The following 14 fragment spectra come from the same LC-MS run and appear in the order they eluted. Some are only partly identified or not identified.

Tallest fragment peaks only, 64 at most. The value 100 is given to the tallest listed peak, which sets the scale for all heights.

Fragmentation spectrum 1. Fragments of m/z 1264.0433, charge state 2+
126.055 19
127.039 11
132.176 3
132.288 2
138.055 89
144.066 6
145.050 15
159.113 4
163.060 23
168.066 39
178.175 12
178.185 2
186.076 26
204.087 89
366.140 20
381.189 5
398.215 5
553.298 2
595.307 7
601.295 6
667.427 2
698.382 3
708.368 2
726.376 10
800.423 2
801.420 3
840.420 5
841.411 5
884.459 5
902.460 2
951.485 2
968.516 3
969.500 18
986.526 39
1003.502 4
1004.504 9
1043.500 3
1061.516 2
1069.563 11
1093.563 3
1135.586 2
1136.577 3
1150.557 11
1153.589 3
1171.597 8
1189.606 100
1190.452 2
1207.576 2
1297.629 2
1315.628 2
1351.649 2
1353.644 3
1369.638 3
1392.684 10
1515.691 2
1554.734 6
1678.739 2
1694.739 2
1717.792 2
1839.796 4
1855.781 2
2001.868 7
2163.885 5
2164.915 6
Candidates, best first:
  SVTTSLHNK with an N-glycan of about 1541 Da, composition not settled	90%
Annotation: ox HexNAc fragment (138.055) | ox HexNAc fragment (144.066) | a2 (159.113) | ox HexNAc-2H2O (168.066) | ox HexNAc-H2O (186.076) | ox HexNAc (204.087) | ox HexHexNAc (366.140) | y3-NH3 (381.189) | y3 (398.215) | Y1++ (595.307) | a7 (698.382) | b7-H2O (708.368) | b7 (726.376) | y7 (800.423) | b8 (840.420) | Y0 (986.526) | Y1 (1189.606) | Y2 (1392.684) | Y3 (1554.734)

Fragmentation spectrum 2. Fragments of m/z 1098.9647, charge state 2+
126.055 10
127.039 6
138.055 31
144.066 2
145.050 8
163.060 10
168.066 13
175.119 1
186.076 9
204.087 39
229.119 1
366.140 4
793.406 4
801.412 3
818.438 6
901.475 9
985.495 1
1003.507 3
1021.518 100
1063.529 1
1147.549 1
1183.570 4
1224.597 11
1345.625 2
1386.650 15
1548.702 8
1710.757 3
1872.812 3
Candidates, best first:
  VELN[Glycan:HexNAc2Hex6]TSR	90%
PTMs: an N-glycan of composition HexNAc2Hex6 on N4
Annotation: ox HexNAc fragment (138.055) | ox HexNAc fragment (144.066) | ox HexNAc-2H2O (168.066) | y1 (175.119) | ox HexNAc-H2O (186.076) | ox HexNAc (204.087) | b2 (229.119) | ox HexHexNAc (366.140) | Y0 (818.438) | Y1 (1021.518) | Y2 (1224.597) | Y3 (1386.650) | Y4 (1548.702) | Y5 (1710.757)

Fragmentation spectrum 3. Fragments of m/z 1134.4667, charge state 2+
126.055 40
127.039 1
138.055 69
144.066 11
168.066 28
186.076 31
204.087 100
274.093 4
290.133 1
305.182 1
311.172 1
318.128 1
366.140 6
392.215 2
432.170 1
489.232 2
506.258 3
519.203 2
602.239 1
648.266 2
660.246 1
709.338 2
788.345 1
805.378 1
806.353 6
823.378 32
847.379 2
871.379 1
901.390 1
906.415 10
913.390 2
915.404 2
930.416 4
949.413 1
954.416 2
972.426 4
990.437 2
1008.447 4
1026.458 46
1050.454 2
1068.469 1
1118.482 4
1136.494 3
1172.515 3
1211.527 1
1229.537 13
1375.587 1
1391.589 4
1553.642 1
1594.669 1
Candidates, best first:
  TSEN[Glycan:HexNAc4Hex3Fuc1]SSAK	90%
PTMs: an N-glycan of composition HexNAc4Hex3Fuc1 on N4
Annotation: ox HexNAc fragment (138.055) | ox HexNAc fragment (144.066) | ox HexNAc-2H2O (168.066) | ox HexNAc-H2O (186.076) | ox HexNAc (204.087) | a3 (290.133) | y3 (305.182) | b3 (318.128) | ox HexHexNAc (366.140) | y4 (392.215) | b4 (432.170) | y5-NH3 (489.232) | y5 (506.258) | b5 (519.203) | b7-NH3 (660.246) | Y0 (823.378) | Y1 (1026.458) | Y1+Fuc (1172.515) | Y2 (1229.537) | Y2+Fuc (1375.587) | Y3 (1391.589) | Y4 (1553.642)

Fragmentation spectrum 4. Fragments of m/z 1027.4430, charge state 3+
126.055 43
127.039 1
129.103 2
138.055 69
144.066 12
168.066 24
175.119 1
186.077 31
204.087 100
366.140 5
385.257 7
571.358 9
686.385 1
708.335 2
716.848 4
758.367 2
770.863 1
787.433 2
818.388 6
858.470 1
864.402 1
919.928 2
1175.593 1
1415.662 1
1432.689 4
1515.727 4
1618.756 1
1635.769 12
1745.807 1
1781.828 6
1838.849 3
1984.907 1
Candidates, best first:
  GC[Carbamidomethyl]KDN[Glycan:HexNAc5Hex3Fuc1]ATDSVPLR	90%
PTMs: carbamidomethylation on C2 and an N-glycan of composition HexNAc5Hex3Fuc1 on N5
Annotation: ox HexNAc fragment (138.055) | ox HexNAc fragment (144.066) | ox HexNAc-2H2O (168.066) | y1 (175.119) | ox HexNAc-H2O (186.077) | ox HexNAc (204.087) | ox HexHexNAc (366.140) | y3 (385.257) | y5 (571.358) | y6 (686.385) | Y0++ (716.848) | y7 (787.433) | Y1++ (818.388) | y8 (858.470) | Y2++ (919.928) | Y0 (1432.689) | Y1 (1635.769) | Y1+Fuc (1781.828) | Y2 (1838.849) | Y2+Fuc (1984.907)

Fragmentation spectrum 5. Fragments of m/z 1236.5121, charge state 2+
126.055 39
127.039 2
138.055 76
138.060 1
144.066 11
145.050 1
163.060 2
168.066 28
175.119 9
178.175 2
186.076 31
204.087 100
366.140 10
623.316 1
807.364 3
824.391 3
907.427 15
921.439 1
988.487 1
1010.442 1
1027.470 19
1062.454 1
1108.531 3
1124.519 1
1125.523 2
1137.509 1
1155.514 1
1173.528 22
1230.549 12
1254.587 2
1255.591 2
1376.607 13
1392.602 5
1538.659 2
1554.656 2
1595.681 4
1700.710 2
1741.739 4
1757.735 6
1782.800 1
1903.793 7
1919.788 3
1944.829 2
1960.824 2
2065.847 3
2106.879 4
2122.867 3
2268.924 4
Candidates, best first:
  SN[Glycan:HexNAc5Hex3Fuc1]VSFDR	90%
PTMs: an N-glycan of composition HexNAc5Hex3Fuc1 on N2
Annotation: ox HexNAc fragment (138.055) | ox HexNAc fragment (144.066) | ox HexNAc-2H2O (168.066) | y1 (175.119) | ox HexNAc-H2O (186.076) | ox HexNAc (204.087) | ox HexHexNAc (366.140) | y5 (623.316) | Y0 (824.391) | Y1 (1027.470) | Y1+Fuc (1173.528) | Y2 (1230.549) | Y2+Fuc (1376.607) | Y3 (1392.602) | Y4 (1554.656)

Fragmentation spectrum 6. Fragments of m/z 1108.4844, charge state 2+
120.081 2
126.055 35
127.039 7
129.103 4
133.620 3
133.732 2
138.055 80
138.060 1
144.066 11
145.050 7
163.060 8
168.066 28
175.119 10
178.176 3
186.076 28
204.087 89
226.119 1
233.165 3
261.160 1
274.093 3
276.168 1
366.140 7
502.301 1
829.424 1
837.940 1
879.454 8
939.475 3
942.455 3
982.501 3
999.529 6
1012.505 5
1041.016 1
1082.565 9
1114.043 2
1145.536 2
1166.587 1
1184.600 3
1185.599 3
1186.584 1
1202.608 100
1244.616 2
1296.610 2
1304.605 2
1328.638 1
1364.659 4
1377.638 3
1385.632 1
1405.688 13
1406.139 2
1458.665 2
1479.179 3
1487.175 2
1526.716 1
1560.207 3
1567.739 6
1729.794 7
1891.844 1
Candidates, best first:
  FLSYN[Glycan:HexNAc2Hex5]VTR	90%
PTMs: an N-glycan of composition HexNAc2Hex5 on N5
Annotation: immonium F (120.081) | ox HexNAc fragment (138.055) | ox HexNAc fragment (144.066) | ox HexNAc-2H2O (168.066) | y1 (175.119) | ox HexNAc-H2O (186.076) | ox HexNAc (204.087) | a2 (233.165) | b2 (261.160) | y2 (276.168) | ox HexHexNAc (366.140) | Y0 (999.529) | Y1 (1202.608) | Y2 (1405.688) | Y3 (1567.739) | Y4 (1729.794) | Y5 (1891.844)

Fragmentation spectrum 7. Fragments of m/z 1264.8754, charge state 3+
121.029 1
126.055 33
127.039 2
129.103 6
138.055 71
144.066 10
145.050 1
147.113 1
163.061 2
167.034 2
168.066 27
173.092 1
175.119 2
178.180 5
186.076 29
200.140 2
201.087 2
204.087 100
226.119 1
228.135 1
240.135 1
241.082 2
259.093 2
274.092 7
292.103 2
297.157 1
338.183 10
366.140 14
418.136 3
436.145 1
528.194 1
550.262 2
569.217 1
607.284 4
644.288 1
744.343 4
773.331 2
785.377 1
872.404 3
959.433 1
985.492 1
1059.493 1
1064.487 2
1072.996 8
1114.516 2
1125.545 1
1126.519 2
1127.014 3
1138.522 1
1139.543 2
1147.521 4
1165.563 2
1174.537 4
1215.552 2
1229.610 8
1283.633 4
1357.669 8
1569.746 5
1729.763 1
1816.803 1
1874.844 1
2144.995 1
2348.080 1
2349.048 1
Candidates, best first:
  NLTSC[Carbamidomethyl]PDGAPFIQHGPDYR carrying about 1648 Da of N-glycan of unsettled composition	90%
Annotation: ox HexNAc fragment (138.055) | ox HexNAc fragment (144.066) | ox HexNAc-2H2O (168.066) | y1 (175.119) | ox HexNAc-H2O (186.076) | a2 (200.140) | ox HexNAc (204.087) | internal GAP (226.119) | b2 (228.135) | y2 (338.183) | ox HexHexNAc (366.140) | ox Hex2HexNAc (528.194) | y4 (550.262) | y5 (607.284) | y6 (744.343) | y14++ (785.377) | y7 (872.404) | y17++ (959.433) | y8 (985.492) | Y0++ (1072.996) | Y1++ (1174.537) | y10 (1229.610) | y12 (1357.669) | y14 (1569.746) | y15 (1729.763) | y16 (1816.803) | Y0 (2144.995) | Y1 (2348.080)

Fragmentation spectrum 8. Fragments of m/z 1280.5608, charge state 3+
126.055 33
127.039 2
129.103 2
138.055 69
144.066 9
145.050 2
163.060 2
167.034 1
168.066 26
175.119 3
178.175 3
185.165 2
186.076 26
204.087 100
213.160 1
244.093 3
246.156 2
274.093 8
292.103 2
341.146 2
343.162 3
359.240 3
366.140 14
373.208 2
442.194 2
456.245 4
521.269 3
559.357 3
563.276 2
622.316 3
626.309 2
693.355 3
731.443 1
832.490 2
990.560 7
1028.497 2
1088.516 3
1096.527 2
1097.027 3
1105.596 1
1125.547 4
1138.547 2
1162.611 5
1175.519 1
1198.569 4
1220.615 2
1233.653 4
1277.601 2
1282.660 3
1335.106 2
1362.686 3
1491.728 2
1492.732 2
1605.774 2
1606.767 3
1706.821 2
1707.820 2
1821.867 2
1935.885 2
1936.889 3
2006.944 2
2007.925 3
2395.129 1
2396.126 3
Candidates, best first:
  TPAGDLAFNQC[Carbamidomethyl]PLNATGTTSR with an N-glycan of about 1648 Da, composition not settled	90%
Annotation: ox HexNAc fragment (138.055) | ox HexNAc fragment (144.066) | ox HexNAc-2H2O (168.066) | y1 (175.119) | ox HexNAc-H2O (186.076) | ox HexNAc (204.087) | internal AGD (244.093) | internal PAGD (341.146) | ox HexHexNAc (366.140) | b5 (442.194) | y5 (521.269) | y6 (622.316) | y7 (693.355) | Y0++ (1096.527) | Y0++ isotope (1097.027) | b11 (1175.519) | Y1 (2395.129) | Y1 isotope (2396.126)

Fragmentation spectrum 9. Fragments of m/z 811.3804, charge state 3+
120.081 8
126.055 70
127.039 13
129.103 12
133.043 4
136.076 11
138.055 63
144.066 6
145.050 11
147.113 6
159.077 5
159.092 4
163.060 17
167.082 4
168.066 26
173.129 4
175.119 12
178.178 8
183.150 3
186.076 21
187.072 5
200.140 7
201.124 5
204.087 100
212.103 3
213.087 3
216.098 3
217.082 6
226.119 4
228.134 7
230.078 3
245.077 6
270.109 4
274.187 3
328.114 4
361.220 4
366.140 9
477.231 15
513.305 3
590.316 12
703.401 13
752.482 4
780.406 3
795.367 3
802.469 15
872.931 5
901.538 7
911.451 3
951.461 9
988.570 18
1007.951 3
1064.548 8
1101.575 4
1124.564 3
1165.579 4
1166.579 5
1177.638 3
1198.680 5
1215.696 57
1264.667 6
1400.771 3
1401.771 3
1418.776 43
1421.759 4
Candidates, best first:
  N[Glycan:HexNAc2Hex5]LSVVILGASDK	90%
PTMs: an N-glycan of composition HexNAc2Hex5 on N1
Annotation: y1-H2O (129.103) | ox HexNAc fragment (138.055) | ox HexNAc fragment (144.066) | y1 (147.113) | internal AS (159.077) | ox HexNAc-2H2O (168.066) | internal LS-CO (173.129) | ox HexNAc-H2O (186.076) | a2 (200.140) | internal LS (201.124) | ox HexNAc (204.087) | internal GAS (216.098) | b2 (228.134) | ox HexHexNAc (366.140) | y5 (477.231) | b5 (513.305) | y6 (590.316) | y7 (703.401) | y8 (802.469) | y9 (901.538) | y10 (988.570) | Y0 (1215.696) | Y1 (1418.776)

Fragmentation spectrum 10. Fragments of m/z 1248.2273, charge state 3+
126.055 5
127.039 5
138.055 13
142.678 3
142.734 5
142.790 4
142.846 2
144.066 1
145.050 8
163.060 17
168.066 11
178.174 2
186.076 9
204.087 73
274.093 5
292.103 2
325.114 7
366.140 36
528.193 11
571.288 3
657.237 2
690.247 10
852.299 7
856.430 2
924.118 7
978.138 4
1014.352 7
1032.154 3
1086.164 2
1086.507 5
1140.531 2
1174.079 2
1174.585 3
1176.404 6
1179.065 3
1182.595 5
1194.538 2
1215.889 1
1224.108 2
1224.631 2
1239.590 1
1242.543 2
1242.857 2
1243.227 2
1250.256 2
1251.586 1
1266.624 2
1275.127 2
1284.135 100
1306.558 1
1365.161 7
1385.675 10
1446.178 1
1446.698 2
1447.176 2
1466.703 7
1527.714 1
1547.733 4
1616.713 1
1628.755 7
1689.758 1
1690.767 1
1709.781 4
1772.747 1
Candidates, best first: no reliable match

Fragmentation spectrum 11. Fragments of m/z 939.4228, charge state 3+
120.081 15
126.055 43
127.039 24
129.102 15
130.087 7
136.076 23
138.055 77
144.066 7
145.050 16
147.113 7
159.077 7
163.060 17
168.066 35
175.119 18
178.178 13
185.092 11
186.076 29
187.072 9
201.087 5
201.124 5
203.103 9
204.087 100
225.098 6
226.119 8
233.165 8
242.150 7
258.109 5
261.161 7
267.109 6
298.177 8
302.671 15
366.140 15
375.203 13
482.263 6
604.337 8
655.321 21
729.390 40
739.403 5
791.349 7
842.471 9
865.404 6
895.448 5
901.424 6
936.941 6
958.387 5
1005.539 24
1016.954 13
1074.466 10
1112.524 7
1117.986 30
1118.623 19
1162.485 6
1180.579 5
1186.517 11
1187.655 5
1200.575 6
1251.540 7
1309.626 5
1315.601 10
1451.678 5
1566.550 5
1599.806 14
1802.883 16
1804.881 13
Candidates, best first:
  IFNIDSGNGSIFTSK, glycosylated (about 1216 Da of glycan, composition uncertain)	90%
Annotation: immonium F (120.081) | y1-H2O (129.102) | y1-NH3 (130.087) | ox HexNAc fragment (138.055) | ox HexNAc fragment (144.066) | y1 (147.113) | ox HexNAc-2H2O (168.066) | ox HexNAc-H2O (186.076) | internal SI (201.124) | ox HexNAc (204.087) | a2 (233.165) | b2 (261.161) | y5++ (298.177) | ox HexHexNAc (366.140) | b3 (375.203) | y4 (482.263) | y7 (739.403) | y11 (1112.524) | Y0 (1599.806) | Y1 (1802.883)

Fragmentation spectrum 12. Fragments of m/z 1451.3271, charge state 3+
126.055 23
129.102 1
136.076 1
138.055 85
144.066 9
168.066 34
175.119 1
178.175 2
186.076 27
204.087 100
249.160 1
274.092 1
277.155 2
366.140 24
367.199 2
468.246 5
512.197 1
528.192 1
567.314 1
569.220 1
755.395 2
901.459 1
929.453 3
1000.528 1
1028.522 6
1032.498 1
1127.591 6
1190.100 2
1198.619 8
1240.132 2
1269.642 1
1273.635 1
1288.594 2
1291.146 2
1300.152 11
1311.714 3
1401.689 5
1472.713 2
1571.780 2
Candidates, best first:
  YIITWDHVVALSNESTVTGYK carrying about 1956 Da of N-glycan of unsettled composition	90%
Annotation: y1-H2O (129.102) | immonium Y (136.076) | ox HexNAc fragment (138.055) | ox HexNAc fragment (144.066) | ox HexNAc-2H2O (168.066) | ox HexNAc-H2O (186.076) | ox HexNAc (204.087) | a2 (249.160) | b2 (277.155) | ox HexHexNAc (366.140) | y3 (367.199) | y4 (468.246) | ox HexHexNAcFuc (512.197) | ox Hex2HexNAc (528.192) | y5 (567.314) | y7 (755.395) | a7 (901.459) | b7 (929.453) | a8 (1000.528) | b8 (1028.522) | b9 (1127.591) | b10 (1198.619) | y12 (1269.642) | Y1++ (1300.152) | b11 (1311.714) | Y2++ (1401.689)

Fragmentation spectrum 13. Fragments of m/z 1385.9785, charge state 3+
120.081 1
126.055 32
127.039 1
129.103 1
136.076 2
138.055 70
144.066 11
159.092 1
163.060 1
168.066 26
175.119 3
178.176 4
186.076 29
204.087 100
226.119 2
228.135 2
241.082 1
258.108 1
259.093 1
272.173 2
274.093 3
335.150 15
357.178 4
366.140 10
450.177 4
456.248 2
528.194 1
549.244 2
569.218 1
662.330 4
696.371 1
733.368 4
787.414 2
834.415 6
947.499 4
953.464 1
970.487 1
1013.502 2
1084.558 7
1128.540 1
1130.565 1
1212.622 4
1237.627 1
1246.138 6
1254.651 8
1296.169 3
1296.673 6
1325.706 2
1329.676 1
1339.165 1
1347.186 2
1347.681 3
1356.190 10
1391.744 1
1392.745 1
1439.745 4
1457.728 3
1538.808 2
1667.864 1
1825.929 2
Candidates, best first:
  VQEVLNGTEVNLQHLTALVDC[Carbamidomethyl]R, glycosylated (about 1648 Da of glycan, composition uncertain)	90%
Annotation: ox HexNAc fragment (138.055) | ox HexNAc fragment (144.066) | ox HexNAc-2H2O (168.066) | y1 (175.119) | ox HexNAc-H2O (186.076) | ox HexNAc (204.087) | b2 (228.135) | internal QE (258.108) | y2 (335.150) | b3 (357.178) | ox HexHexNAc (366.140) | y3 (450.177) | b4 (456.248) | ox Hex2HexNAc (528.194) | y4 (549.244) | y5 (662.330) | y6 (733.368) | y7 (834.415) | y8 (947.499) | b9-NH3 (953.464) | b9 (970.487) | y9 (1084.558) | y10 (1212.622) | Y0++ (1254.651) | b12 (1296.673) | y11 (1325.706) | Y1++ (1356.190) | y12 (1439.745) | Y2++ (1457.728) | y13 (1538.808) | y14 (1667.864) | y16 (1825.929)

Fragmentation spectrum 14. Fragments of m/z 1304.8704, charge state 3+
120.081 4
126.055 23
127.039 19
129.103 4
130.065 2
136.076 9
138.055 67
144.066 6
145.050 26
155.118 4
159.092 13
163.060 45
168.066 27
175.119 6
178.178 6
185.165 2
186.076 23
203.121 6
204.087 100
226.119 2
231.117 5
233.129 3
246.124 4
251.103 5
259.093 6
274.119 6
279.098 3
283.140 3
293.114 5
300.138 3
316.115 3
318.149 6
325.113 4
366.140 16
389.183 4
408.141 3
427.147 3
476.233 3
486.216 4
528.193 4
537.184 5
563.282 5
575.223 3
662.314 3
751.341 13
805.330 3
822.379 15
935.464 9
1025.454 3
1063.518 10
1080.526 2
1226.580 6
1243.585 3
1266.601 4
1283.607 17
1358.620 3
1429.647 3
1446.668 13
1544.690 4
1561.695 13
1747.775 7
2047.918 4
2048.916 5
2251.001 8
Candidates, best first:
  VMSWWDYGYQIAGMANR plus an N-glycan near 1865 Da; its composition is open	90%
Annotation: immonium Y (136.076) | ox HexNAc fragment (138.055) | ox HexNAc fragment (144.066) | immonium W (159.092) | ox HexNAc-2H2O (168.066) | y1 (175.119) | ox HexNAc-H2O (186.076) | a2 (203.121) | ox HexNAc (204.087) | b2 (231.117) | y4++ (246.124) | internal DY-CO (251.103) | internal SW (274.119) | internal DY (279.098) | b3-H2O (300.138) | b3 (318.149) | ox HexHexNAc (366.140) | b4-H2O (486.216) | ox Hex2HexNAc (528.193) | internal SWWD (575.223) | b6 (805.330) | y10 (1080.526) | y11 (1243.585) | y12 (1358.620) | y13 (1544.690) | Y0 (2047.918) | Y0 isotope (2048.916) | Y1 (2251.001)

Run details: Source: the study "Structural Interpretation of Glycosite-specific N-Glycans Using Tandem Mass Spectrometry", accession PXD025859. Experimental condition: organism: Mus musculus; material: brain; treatment: untreated; extract: MAX glycopeptide enrichment. For digestion, trypsin was used. For these measurements the instrument was Orbitrap Fusion Lumos and fragmentation was done by HCD.